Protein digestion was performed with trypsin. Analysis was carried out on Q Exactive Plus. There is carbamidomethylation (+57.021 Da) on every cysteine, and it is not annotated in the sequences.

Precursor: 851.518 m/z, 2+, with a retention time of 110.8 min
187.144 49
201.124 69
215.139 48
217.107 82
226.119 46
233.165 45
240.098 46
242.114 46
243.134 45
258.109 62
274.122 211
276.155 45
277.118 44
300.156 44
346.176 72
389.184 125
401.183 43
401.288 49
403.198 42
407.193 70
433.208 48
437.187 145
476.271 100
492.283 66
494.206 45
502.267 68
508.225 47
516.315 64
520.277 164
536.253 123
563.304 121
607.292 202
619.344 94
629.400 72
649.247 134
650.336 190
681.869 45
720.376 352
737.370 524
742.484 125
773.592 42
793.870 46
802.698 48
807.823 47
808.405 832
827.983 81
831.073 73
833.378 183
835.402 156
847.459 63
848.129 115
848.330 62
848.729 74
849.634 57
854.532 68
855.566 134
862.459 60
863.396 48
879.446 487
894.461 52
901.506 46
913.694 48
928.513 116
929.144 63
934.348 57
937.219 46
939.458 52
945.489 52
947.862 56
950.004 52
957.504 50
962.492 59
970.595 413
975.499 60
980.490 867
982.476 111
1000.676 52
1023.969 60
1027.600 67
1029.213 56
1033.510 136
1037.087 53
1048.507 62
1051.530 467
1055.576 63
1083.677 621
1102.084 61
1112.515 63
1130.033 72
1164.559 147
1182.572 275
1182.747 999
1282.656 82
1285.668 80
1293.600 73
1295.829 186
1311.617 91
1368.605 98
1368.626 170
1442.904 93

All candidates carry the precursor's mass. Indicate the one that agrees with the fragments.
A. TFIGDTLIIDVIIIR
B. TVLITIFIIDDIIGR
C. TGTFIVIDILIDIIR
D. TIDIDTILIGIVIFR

The answer is C, TGTFIVIDILIDIIR. Matched b and y ions: 1 for A, 1 for B, 14 for C and 1 for D.

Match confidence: firm
Annotation:
242.11: b3-H2O
389.18: b4-H2O
401.29: y3
407.19: b4
492.28: a5
502.27: b5-H2O
516.32: y4
520.28: b5
619.34: b6
629.40: y5
742.48: y6
847.46: b8
855.57: y7
970.60: y8
1083.68: y9
1182.75: y10
1295.83: y11
1442.90: y12